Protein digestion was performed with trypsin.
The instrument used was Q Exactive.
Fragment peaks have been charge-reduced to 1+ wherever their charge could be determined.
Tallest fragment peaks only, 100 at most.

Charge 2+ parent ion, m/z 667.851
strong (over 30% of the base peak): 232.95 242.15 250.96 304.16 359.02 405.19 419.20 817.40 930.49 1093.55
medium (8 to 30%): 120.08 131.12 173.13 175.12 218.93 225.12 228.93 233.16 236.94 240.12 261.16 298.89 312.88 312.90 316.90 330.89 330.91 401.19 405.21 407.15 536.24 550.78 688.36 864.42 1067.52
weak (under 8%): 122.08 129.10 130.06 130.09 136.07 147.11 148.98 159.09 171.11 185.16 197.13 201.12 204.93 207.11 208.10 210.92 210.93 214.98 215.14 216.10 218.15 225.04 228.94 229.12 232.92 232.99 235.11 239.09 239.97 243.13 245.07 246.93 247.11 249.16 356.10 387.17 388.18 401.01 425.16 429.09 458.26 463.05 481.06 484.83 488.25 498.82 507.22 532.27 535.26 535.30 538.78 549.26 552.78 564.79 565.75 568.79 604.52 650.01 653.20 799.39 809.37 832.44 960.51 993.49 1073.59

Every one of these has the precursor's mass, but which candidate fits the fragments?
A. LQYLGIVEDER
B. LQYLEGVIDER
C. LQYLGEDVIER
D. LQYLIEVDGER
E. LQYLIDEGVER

Selected: B, LQYLEGVIDER. The b and y ion matches total 7 for A, 9 for B, 7 for C, 7 for D and 7 for E.

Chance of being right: 99%
Annotation:
136.07,immonium Y
175.12,y1
225.12,b2-NH3
242.15,b2
304.16,y2
388.18,b3-NH3
405.21,b3
532.27,y4
688.36,y6
799.39,y7-H2O
817.40,y7
930.49,y8
1093.55,y9